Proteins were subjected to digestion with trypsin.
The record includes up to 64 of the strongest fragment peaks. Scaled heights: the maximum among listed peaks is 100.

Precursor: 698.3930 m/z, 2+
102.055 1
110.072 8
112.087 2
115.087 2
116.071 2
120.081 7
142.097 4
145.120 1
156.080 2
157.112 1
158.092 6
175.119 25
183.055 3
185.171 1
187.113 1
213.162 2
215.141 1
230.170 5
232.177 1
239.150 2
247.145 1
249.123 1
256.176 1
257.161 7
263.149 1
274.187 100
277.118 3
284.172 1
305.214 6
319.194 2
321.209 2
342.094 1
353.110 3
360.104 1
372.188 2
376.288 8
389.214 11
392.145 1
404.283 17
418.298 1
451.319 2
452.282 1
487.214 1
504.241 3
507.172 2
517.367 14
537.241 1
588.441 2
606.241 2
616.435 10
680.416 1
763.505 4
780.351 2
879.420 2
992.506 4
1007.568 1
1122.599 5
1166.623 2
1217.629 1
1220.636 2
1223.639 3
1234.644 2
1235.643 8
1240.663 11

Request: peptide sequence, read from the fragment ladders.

Neutral precursor mass: 1394.771 Da, from m/z 698.3930 at charge 2+.

y ions read from the C-terminal end; the starting point is water plus a proton (19.018):
y1 175.119: +156.101 = R
y2 274.187: +99.068 = V
y3 389.214: +115.027 = D
y4 504.241: +115.027 = D
y6 780.351: +276.110 = perhaps E + F (order unknown)
y7 879.420: +99.069 = V
y8 992.506: +113.086 = L/I
MH+ - last y ion: 403.27 = V with the terminal +304.21

b series (read from the N-terminus; start 1.007, a proton):
b1 404.283: +403.276 = V with the terminal +304.21
b2 517.367: +113.084 = L/I
b3 616.435: +99.068 = V
b4 763.505: +147.070 = F
b6 1007.568: +244.063 = perhaps D + E (order unknown)
b7 1122.599: +115.031 = D
Delta mass, final b ion to full peptide (MH+ minus water): 255.17 = perhaps R + V (order unknown)

From b 763.505, y 504.241 and the neutral mass: 129.04 = E

It matches (+304.21)-VLVFEDDVR, which is 1394.773 Da by calculation. These steps cannot tell L from I.

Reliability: very strong, 99%
Labelled peaks: 175.119 y1 | 274.187 y2 | 389.214 y3 | 504.241 y4 | 780.351 y6 | 879.420 y7 | 992.506 y8 | 404.283 b1 | 517.367 b2 | 616.435 b3 | 763.505 b4 | 1007.568 b6 | 1122.599 b7 | 158.092 y1-NH3 | 256.176 y2-H2O | 257.161 y2-NH3 | 372.188 y3-NH3 | 487.214 y4-NH3 | 376.288 a1 | 588.441 a3 | 213.162 internal LV | 247.145 internal VF | 249.123 internal FE-CO | 277.118 internal FE | 342.094 internal EDD-H2O | 360.104 internal EDD | 392.145 internal FED | 507.172 internal FEDD | 102.055 Imm-E | 112.087 Imm-R-NH3 | 120.081 Imm-F | 305.214 intact tag